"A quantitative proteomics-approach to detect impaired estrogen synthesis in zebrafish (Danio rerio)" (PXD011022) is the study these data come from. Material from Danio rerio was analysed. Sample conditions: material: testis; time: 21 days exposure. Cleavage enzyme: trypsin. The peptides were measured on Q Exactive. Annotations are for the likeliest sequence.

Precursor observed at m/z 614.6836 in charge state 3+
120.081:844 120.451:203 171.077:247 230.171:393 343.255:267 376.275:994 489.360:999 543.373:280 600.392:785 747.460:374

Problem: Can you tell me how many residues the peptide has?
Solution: 13 amino acid residues.

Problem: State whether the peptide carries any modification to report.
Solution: Yep: a TMT 6/10/11-plex tag on the N-terminus and a TMT 6/10/11-plex tag on K13.

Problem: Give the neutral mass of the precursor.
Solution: Mass (neutral) 1841.029 Da, computed as (m/z − 1.00728) × 3.

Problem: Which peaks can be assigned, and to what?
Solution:
mz,ion
376.275,y1
489.360,y2
343.255,b1
543.373,b3
600.392,b4
747.460,b5
120.081,imm(F)
230.171,tag ion

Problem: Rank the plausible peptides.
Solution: (tmt)-LLSGFTADTSMLK(tmt) (confidence 0.99)

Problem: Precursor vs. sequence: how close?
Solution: Using the theoretical m/z of 614.6864, one obtains an error of -4.6 ppm.